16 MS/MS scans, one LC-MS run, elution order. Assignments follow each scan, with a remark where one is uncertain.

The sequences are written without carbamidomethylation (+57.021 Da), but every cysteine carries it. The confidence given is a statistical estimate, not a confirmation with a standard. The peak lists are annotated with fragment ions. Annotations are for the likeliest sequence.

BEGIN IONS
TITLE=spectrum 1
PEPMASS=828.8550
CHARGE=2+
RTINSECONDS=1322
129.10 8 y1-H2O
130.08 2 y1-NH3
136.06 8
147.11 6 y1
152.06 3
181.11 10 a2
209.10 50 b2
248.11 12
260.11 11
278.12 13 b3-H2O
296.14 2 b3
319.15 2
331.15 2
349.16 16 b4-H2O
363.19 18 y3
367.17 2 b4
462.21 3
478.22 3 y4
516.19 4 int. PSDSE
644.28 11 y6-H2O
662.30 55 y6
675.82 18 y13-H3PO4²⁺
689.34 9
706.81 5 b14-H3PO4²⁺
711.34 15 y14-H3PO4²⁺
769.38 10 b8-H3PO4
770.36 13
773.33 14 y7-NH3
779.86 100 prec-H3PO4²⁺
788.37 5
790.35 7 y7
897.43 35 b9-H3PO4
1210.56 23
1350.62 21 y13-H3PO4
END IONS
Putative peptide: HASAPS(+79.97)HVQPSDSEK 0.60 or HAS(+79.97)APSHVQPSDSEK 0.40
Too few site-determining ions to place the modification firmly.
Measured neutral mass: 1655.695 Da

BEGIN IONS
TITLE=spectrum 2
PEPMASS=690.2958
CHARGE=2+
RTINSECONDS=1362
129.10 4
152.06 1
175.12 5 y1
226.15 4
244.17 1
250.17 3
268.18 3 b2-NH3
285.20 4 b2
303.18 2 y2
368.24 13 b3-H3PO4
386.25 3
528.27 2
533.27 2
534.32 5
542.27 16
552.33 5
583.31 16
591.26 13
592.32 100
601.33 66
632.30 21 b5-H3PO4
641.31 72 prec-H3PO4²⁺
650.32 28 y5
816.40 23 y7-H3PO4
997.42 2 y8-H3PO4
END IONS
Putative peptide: KRT(+79.97)PS(+79.97)PSYQR 0.70 or KRT(+79.97)PSPS(+79.97)YQR 0.15 or KRTPS(+79.97)PS(+79.97)YQR 0.10
Too few site-determining ions to place the modification firmly.
Measured neutral mass: 1378.577 Da

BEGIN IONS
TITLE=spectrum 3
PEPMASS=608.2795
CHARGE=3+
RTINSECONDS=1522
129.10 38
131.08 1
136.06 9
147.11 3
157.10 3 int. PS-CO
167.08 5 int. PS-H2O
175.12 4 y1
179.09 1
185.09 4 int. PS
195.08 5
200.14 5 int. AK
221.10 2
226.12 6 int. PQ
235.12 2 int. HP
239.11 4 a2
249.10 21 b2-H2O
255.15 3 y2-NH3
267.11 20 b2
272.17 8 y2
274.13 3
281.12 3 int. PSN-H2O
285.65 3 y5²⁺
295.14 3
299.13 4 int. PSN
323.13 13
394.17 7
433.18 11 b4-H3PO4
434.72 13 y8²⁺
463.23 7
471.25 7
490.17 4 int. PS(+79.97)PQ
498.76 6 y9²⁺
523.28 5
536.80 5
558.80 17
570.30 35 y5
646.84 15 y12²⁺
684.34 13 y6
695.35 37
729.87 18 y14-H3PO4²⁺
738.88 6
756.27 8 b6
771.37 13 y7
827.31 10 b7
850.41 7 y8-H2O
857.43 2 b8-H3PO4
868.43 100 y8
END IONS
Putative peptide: (+42.01)-SHPS(+79.97)PQAKPSNPSNPR 0.98
PTMs: acetylation on the N-terminus and phosphorylation on S4
Monoisotopic mass: 1821.8159 Da
Cleavages seen: 10 of 15
Measured neutral mass: 1821.817 Da

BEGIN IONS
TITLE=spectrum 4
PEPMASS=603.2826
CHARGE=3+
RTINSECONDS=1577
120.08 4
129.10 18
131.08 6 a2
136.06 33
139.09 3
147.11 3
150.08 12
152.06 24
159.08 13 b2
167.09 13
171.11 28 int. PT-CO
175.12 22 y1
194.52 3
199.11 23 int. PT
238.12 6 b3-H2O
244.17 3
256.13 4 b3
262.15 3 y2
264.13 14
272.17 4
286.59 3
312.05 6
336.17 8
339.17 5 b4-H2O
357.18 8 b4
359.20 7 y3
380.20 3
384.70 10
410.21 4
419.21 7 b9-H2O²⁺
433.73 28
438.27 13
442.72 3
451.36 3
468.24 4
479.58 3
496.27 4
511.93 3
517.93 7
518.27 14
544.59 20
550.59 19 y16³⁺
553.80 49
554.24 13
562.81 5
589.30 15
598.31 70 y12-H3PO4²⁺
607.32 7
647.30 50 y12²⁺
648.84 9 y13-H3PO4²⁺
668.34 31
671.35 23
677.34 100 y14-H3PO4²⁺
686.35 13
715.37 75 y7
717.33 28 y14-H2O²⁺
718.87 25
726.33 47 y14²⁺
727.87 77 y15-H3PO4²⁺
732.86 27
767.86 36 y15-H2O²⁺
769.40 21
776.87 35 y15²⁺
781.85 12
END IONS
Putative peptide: ASPTGTPSRAS(+79.97)PTGTPSR 0.90 or ASPTGTPS(+79.97)RASPTGTPSR 0.10
Too few site-determining ions to place the modification firmly.
PTMs: phosphorylation on S11
Monoisotopic mass: 1806.8262 Da
Cleavages seen: 8 of 17
Measured neutral mass: 1806.826 Da

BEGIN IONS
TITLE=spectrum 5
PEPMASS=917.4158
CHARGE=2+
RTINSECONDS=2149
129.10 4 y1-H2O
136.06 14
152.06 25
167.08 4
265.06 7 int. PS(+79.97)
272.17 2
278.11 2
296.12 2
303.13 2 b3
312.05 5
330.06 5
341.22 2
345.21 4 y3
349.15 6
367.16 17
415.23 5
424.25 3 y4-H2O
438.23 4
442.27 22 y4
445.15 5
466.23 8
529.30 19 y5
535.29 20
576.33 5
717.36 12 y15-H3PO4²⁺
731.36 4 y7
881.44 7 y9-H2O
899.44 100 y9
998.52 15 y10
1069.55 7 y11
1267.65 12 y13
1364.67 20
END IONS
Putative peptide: SSQPS(+79.97)PTAVPASDSPPTK 0.99
PTMs: phosphorylation on S5
Monoisotopic mass: 1832.8193 Da
Cleavages seen: 9 of 17
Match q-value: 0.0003
Measured neutral mass: 1832.817 Da

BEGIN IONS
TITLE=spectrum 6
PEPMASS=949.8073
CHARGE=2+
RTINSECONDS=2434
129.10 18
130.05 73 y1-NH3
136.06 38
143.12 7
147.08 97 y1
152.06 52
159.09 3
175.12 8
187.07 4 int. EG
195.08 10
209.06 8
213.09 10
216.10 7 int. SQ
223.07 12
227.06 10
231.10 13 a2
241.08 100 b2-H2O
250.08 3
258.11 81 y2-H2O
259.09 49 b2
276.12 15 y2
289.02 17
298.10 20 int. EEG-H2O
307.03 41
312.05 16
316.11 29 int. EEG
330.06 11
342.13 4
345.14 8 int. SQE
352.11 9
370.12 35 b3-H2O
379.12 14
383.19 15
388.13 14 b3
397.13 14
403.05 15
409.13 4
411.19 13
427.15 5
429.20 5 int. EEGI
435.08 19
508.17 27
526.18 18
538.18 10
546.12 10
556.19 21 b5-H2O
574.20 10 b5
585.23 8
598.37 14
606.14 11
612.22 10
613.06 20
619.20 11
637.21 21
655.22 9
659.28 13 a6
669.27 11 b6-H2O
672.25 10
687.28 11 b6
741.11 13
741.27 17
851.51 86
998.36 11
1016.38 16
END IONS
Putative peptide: EEEEGISQES(+79.97)S(+79.97)EEEQ 0.65 or EEEEGIS(+79.97)QESS(+79.97)EEEQ 0.10 or EEEEGIS(+79.97)QES(+79.97)SEEEQ 0.10
Too few site-determining ions to place the modification firmly.
Measured neutral mass: 1897.600 Da

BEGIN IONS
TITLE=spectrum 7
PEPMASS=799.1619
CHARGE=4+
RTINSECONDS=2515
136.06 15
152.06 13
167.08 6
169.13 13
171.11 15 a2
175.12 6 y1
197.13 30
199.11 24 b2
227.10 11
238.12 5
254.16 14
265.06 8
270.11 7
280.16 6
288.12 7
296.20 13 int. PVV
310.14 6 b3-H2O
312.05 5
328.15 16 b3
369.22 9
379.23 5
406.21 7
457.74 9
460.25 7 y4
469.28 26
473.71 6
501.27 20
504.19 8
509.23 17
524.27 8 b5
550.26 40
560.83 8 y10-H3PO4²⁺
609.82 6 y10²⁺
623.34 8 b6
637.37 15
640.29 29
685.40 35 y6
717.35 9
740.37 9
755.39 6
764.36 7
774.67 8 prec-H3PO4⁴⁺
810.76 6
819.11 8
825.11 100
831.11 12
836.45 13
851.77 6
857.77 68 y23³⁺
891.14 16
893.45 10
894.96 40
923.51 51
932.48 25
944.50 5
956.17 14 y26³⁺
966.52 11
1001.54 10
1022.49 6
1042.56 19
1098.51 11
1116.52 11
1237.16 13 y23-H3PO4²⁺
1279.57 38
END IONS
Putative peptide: TPEPVVPTAPELRPSTSTDRPVT(+79.97)PKPTSR 0.85
PTMs: phosphorylation on T23
Monoisotopic mass: 3192.6180 Da
Cleavages seen: 8 of 28
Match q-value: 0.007
Measured neutral mass: 3192.618 Da

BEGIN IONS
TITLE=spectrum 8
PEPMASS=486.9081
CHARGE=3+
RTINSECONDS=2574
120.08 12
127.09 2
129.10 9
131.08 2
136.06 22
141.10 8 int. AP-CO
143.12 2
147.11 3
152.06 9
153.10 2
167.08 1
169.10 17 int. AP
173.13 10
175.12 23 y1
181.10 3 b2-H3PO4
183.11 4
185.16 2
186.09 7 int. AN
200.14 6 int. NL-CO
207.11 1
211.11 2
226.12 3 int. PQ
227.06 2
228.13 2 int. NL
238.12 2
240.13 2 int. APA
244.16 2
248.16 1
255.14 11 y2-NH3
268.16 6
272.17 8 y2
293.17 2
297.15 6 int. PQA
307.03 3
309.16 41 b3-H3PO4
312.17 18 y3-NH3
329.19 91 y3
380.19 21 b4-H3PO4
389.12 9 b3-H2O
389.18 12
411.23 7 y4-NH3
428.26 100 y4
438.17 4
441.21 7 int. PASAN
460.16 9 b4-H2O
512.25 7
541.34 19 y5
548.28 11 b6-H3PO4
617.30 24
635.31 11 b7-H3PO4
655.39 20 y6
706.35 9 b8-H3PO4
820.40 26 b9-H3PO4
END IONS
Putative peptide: T(+79.97)PQAPASANLVGPR 0.99
PTMs: phosphorylation on T1
Monoisotopic mass: 1457.7028 Da
Cleavages seen: 6 of 13
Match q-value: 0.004
Measured neutral mass: 1457.702 Da

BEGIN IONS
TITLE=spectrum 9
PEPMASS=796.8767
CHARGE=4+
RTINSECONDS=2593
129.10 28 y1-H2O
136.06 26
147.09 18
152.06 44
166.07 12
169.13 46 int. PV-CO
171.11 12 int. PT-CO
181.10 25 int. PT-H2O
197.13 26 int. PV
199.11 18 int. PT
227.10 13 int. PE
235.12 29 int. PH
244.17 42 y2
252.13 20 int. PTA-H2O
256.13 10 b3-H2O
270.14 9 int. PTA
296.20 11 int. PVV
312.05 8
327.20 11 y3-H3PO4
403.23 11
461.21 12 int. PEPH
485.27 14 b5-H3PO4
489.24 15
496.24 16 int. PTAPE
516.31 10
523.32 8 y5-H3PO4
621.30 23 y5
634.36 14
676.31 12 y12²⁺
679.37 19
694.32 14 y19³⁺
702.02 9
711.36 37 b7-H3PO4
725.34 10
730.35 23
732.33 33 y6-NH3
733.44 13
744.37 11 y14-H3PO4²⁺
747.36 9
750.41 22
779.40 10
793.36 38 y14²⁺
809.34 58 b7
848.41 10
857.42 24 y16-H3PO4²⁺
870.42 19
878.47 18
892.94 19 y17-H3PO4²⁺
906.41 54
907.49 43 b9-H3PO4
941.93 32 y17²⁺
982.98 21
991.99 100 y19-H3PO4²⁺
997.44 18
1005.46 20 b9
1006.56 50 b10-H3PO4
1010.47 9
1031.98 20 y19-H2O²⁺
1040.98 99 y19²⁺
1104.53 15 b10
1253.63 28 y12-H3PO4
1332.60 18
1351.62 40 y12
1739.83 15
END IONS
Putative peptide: SSVKT(+79.97)PEPVVPTAPEPHPTTSTDQPVT(+79.97)PK 0.45 or S(+79.97)SVKTPEPVVPTAPEPHPTTSTDQPVT(+79.97)PK 0.30 or SS(+79.97)VKTPEPVVPTAPEPHPTTSTDQPVT(+79.97)PK 0.15
Too few site-determining ions to place the modification firmly.
Measured neutral mass: 3183.478 Da

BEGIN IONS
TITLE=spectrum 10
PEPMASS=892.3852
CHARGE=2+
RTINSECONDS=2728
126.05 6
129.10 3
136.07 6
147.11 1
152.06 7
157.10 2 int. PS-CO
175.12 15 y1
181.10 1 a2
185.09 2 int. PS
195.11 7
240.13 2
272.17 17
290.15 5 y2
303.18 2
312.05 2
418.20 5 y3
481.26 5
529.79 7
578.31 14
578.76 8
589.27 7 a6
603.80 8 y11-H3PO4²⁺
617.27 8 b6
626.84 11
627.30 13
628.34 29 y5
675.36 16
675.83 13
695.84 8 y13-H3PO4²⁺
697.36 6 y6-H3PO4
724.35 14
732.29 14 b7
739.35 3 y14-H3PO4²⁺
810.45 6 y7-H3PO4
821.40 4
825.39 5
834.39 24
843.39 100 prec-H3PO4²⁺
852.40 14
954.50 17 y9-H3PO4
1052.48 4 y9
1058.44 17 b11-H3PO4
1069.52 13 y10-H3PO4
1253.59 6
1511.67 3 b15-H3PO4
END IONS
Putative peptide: (-17.03)-QPSPSHDGSLS(+79.97)PLQDR 0.99
PTMs: cyclisation to pyroglutamate on the N-terminus and phosphorylation on S11
Monoisotopic mass: 1782.7574 Da
Cleavages seen: 6 of 15
Measured neutral mass: 1782.756 Da

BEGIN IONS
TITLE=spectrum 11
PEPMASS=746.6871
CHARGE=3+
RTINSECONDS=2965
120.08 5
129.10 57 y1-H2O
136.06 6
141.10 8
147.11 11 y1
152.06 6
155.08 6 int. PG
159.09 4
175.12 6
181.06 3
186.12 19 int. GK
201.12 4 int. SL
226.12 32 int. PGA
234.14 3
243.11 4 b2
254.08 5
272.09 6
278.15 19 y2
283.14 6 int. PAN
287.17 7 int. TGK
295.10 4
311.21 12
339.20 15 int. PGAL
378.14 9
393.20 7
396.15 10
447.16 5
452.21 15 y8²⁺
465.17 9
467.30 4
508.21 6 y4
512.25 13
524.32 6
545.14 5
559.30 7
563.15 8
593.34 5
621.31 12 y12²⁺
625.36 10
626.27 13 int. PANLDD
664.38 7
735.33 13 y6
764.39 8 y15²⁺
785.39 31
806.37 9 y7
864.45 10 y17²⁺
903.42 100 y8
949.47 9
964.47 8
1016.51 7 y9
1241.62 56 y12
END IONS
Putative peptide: QNS(+79.97)TSLTGKPGALPANLDDMK 0.55 or QNST(+79.97)SLTGKPGALPANLDDMK 0.30 or QNSTS(+79.97)LTGKPGALPANLDDMK 0.15
Too few site-determining ions to place the modification firmly.
Measured neutral mass: 2237.039 Da

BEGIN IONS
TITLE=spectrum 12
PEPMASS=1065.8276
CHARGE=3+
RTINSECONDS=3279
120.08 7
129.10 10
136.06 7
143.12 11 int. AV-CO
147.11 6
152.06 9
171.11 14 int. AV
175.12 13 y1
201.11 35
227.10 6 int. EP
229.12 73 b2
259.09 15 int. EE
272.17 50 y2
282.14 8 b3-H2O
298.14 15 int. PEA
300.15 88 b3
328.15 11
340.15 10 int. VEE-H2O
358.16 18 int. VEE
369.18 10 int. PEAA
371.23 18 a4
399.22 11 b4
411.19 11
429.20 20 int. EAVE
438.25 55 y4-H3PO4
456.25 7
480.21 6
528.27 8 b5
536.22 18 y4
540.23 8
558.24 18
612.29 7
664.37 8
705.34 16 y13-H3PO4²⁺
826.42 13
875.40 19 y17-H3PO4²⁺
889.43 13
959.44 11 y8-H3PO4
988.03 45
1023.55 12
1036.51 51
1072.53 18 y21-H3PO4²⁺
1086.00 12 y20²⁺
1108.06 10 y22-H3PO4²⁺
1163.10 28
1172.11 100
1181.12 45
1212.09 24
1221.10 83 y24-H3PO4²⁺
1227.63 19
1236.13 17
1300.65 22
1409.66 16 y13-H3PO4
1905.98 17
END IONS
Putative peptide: VEAVEEPEAAPILGPGEPGPQAPSRT(+79.97)PS(+79.97)PR 0.70 or VEAVEEPEAAPILGPGEPGPQAPS(+79.97)RTPS(+79.97)PR 0.20
Too few site-determining ions to place the modification firmly.
Measured neutral mass: 3194.461 Da

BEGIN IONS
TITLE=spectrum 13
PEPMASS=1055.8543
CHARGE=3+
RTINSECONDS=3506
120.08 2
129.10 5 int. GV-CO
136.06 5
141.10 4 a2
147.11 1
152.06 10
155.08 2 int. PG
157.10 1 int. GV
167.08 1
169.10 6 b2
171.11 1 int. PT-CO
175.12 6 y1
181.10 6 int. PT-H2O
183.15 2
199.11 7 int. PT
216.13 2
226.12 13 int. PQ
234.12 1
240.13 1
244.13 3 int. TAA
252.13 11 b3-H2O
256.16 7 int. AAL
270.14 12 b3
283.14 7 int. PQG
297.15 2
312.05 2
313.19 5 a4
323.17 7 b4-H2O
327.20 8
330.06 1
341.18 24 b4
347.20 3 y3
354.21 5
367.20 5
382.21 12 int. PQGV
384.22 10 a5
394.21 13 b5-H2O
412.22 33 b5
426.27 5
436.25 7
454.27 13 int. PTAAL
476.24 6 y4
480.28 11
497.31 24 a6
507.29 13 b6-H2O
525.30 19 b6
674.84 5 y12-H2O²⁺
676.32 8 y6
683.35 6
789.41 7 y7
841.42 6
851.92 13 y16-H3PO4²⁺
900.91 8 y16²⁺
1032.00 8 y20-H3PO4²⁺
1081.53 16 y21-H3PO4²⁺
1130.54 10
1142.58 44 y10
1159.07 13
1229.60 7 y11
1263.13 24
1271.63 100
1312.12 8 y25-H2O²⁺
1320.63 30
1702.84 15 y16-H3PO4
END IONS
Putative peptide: APTAALPQGVVMAASPGS(+79.97)LHSPQQLAEEATR 0.55 or APTAALPQGVVMAASPGSLHS(+79.97)PQQLAEEATR 0.40
Too few site-determining ions to place the modification firmly.
Measured neutral mass: 3164.541 Da

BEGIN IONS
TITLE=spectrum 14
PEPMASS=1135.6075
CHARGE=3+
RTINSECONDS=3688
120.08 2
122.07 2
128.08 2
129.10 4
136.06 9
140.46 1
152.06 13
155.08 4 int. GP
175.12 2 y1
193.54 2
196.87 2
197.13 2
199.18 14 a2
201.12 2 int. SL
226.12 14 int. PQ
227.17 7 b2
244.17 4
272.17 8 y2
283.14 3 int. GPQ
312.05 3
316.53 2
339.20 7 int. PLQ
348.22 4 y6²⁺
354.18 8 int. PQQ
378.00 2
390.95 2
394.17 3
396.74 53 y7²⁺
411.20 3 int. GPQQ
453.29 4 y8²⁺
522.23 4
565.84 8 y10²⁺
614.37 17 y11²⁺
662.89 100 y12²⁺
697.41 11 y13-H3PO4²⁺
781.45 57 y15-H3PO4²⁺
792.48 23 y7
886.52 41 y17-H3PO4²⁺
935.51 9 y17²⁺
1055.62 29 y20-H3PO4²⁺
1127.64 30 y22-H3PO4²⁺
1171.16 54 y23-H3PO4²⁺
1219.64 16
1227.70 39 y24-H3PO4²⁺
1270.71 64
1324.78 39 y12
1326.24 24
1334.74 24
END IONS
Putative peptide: ILEGPQQSLSGSPLQPIPAS(+79.97)PPPQIPPGLRPR 0.99
PTMs: phosphorylation on S20
Monoisotopic mass: 3403.8017 Da
Cleavages seen: 10 of 31
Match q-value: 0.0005
Measured neutral mass: 3403.801 Da

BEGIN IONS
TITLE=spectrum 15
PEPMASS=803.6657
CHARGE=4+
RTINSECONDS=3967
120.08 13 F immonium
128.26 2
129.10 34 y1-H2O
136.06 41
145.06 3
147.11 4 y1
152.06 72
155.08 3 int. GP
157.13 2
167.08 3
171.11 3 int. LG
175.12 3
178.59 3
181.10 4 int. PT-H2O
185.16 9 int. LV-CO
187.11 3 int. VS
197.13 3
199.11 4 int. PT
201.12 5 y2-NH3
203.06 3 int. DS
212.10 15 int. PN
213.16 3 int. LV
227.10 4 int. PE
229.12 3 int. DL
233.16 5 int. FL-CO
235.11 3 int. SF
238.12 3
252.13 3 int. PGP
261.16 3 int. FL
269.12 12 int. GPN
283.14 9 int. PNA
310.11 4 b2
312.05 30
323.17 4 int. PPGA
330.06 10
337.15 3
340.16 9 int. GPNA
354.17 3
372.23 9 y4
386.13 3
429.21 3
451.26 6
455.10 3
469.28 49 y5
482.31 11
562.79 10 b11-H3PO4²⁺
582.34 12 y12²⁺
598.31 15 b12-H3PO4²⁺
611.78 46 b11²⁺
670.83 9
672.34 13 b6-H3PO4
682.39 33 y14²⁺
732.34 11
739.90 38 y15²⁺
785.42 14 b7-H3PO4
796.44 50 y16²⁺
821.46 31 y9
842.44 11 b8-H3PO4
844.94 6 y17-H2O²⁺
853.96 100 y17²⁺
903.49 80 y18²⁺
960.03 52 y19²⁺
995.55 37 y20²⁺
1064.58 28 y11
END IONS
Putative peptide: KT(+79.97)PESFLGPNAALVDLDSLVSRPGPTPPGAK 0.90 or KTPES(+79.97)FLGPNAALVDLDSLVSRPGPTPPGAK 0.10
Too few site-determining ions to place the modification firmly.
PTMs: phosphorylation on T2
Monoisotopic mass: 3210.6326 Da
Cleavages seen: 14 of 30
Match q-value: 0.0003
Measured neutral mass: 3210.634 Da

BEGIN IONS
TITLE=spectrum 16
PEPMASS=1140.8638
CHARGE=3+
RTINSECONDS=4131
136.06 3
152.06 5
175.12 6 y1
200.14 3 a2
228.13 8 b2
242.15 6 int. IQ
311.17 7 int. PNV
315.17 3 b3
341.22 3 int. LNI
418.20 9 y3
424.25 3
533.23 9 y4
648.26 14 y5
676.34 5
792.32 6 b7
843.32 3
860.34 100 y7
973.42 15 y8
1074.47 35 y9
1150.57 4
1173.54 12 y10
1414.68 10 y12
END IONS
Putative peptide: INSS(+79.97)PNVNTTASGVEDLNIIQVTIPDDDNER 0.80
Measured neutral mass: 3419.570 Da

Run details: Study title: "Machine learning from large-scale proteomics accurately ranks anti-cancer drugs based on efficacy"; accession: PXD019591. The sample comes from Homo sapiens. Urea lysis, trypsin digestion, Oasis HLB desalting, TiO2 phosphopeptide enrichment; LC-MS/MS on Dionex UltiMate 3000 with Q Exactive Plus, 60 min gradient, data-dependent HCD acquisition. Sample conditions: material: cancer cell line. Digestion protease: trypsin. The instrument used was Q Exactive Plus.